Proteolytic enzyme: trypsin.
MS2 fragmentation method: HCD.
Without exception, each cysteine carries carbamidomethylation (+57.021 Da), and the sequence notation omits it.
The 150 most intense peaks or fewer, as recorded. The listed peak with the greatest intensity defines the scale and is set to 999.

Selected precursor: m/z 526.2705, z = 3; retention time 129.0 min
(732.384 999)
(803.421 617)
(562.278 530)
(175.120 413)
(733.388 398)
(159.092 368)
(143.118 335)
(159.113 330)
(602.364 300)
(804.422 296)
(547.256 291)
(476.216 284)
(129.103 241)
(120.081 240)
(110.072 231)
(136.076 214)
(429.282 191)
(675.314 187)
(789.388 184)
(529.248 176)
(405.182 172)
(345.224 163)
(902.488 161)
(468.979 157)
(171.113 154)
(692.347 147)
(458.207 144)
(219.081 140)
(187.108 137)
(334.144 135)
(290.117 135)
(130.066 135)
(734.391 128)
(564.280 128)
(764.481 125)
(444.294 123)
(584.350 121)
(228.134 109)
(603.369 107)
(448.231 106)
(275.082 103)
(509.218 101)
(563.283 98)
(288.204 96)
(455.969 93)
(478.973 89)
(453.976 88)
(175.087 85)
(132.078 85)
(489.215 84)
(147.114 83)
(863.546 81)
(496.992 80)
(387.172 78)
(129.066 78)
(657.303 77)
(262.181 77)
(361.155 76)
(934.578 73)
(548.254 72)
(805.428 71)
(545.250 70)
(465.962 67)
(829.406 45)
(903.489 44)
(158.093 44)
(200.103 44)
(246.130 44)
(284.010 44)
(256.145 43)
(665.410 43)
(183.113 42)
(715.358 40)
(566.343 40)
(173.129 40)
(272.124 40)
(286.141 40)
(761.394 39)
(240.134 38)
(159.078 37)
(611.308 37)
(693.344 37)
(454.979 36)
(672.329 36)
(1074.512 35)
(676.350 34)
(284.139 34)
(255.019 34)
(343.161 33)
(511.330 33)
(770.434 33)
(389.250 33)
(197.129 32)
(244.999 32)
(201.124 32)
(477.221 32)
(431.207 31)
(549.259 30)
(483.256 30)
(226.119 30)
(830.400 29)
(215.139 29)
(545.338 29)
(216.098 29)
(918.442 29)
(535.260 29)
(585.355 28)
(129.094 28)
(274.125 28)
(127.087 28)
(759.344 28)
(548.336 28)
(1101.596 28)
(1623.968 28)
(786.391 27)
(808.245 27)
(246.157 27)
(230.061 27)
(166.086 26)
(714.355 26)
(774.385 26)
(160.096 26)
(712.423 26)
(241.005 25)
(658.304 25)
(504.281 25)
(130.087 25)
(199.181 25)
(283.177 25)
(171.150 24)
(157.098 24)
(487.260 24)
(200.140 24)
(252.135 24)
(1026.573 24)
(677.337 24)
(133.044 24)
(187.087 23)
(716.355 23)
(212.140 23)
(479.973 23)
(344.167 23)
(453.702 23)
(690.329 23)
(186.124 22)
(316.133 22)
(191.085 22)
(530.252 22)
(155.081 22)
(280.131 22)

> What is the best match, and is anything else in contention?
SVM(+15.99)AAAQVAGLNCLR
Probability correct: 99%

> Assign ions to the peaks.
732.384 [y6], 803.421 [y7], 562.278 [y4], 175.120 [y1], 733.388 [y6+i], 143.118 [int VA-CO], 159.113 [a2], 804.422 [y7+i], 547.256 [b6], 476.216 [b5], 675.314 [b7], 529.248 [b6-H2O], 405.182 [b4], 902.488 [y8], 171.113 [int VA], 458.207 [b5-H2O], 219.081 [int M(+15.99)A], 187.108 [b2], 334.144 [b3], 290.117 [int M(+15.99)AA], 734.391 [y6+2i], 228.134 [int QV], 448.231 [y3], 275.082 [int NC], 563.283 [y4+i], 288.204 [y2], 387.172 [b4-H2O], 129.066 [int AG], 657.303 [b7-H2O], 361.155 [int M(+15.99)AAA], 548.254 [b6+i], 805.428 [y7+2i], 545.250 [y4-NH3], 903.489 [y8+i], 158.093 [y1-NH3], 200.103 [int AQ], 246.130 [int CL-CO], 715.358 [y6-NH3], 477.221 [b5+i], 431.207 [y3-NH3], 549.259 [b6+2i], 483.256 [b6-CH4SO], 274.125 [int CL], 1101.596 [y10], 786.391 [y7-NH3], 774.385 [b8], 658.304 [b7-H2O+i], 200.140 [int QV-CO], 133.044 [C(cam) immonium], 716.355 [y6-NH3+i], 316.133 [b3-H2O], 191.085 [int M(+15.99)A-CO], 530.252 [b6-H2O+i]

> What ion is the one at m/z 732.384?
At m/z 732.384: y6, corresponding to the last 6 residues (GLNCLR), charge 1+.

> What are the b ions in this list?
b2, b3, b4, b5, b6, b7 and b8.

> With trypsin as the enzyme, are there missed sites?
None present.